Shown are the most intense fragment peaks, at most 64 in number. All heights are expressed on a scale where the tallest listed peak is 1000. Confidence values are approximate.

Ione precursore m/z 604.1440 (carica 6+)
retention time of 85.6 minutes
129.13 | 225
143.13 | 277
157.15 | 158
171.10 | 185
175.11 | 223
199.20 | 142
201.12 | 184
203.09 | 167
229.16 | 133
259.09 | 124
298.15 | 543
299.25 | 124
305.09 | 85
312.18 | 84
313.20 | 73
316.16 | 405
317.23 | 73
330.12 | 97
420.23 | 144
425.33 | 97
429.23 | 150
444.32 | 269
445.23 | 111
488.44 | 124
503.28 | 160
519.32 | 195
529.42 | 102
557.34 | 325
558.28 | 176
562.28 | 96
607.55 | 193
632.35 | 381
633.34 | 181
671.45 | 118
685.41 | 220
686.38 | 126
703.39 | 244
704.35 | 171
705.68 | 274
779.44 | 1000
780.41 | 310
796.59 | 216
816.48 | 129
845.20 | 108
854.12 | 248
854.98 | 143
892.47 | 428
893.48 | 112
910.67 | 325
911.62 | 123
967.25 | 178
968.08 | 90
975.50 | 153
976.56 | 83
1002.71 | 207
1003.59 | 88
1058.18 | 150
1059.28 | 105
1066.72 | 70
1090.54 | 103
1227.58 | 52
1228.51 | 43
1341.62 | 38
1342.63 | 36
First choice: KMALIQMGSVEEAVQALIDLHNHDLGENHHLR at M+1, 85%; other, 15%
Molecular formula: C155H252N48O48S2 | Calculated monoisotopic mass: 3617.8195 Da | Species: Homo sapiens | Precursor neutral mass: 3618.820 Da (M+1 peak) | Residues the ladder does not order: K1-L4, G8-V14, I18-D19, L20-H21, L25-N28, H30-L31
Assigned peaks:
y1 175.11
y3 425.33
b4 444.32
b4 iso1 445.23
y8^2+ 488.44
b5 557.34
y4 562.28
y11^2+ 671.45
b6 685.41
b6 iso1 686.38
y13^2+ 796.59
b7 816.48
y14^2+ or y22^3+ 854.12
y15^2+ 910.67
y16^2+ 967.25
y8 975.50
y8 iso1 976.56
y17^2+ 1002.71
y18^2+ 1066.72
y9 1090.54
y10 1227.58
y10 iso1 1228.51
y11 1341.62
y11 iso1 1342.63

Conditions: The sample was sourced from Homo sapiens. The study asks whether the two splice isoforms of CDC42, the ubiquitous (CDC42u) and the brain isoform (CDC42b), bind different partners. GFP-tagged constitutively active forms of each isoform, and a GFP-only control, were expressed in HEK cells and pulled down with GFP-Trap beads. Co-precipitated proteins were identified by LC-MS/MS with 4 replicates per condition. The sample: strain: HEK; material: cell lysate; extract: GFP-Trap immunoprecipitation, on-bead trypsin/LysC digest; time: 2 days after transfection. Digestion: trypsin. Acquisition details: instrument Orbitrap Fusion, fragmentation HCD. Fragment m/z values are accurate only to about 0.5.